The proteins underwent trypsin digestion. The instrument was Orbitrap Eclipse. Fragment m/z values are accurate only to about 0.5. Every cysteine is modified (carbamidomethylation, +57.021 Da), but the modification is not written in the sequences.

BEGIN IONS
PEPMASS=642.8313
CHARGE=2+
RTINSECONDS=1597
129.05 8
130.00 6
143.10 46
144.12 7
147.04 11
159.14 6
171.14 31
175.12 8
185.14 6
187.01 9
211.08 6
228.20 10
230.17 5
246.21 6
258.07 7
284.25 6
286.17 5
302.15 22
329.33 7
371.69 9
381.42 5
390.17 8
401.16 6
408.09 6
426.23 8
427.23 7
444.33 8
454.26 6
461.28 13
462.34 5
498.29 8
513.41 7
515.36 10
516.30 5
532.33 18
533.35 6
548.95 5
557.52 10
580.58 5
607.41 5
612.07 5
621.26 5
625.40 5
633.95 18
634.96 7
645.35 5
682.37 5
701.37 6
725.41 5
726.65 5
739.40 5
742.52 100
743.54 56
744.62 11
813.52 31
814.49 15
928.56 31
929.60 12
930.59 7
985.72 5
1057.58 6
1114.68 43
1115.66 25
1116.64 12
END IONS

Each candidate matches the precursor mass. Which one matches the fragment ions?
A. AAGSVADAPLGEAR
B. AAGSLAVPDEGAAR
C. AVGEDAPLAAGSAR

C - AVGEDAPLAAGSAR. Matched b and y ions by option: 4 for A, 6 for B and 16 for C.

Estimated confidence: secure
Labelled peaks: 742.52 [y_8], 743.54 [y_8 13C], 143.10 [a_2], 1114.68 [y_12], 171.14 [b_2], 928.56 [y_10], 813.52 [y_9], 1115.66 [y_12 13C], 633.95 [p-H2O²⁺], 532.33 [y_6], 814.49 [y_9 13C], 461.28 [y_5], 929.60 [y_10 13C], 228.20 [b_3], 515.36 [a_6 or y_6-NH3], 371.69 [y_8²⁺], 444.33 [a_5 or y_5-NH3], 390.17 [y_4], 175.12 [y_1], 329.33 [a_4], 246.21 [y_2], 1057.58 [y_11], 533.35 [y_6 13C], 454.26 [b_5-H2O], 645.35 [y_7], 462.34 [y_5 13C], 607.41 [y_13²⁺]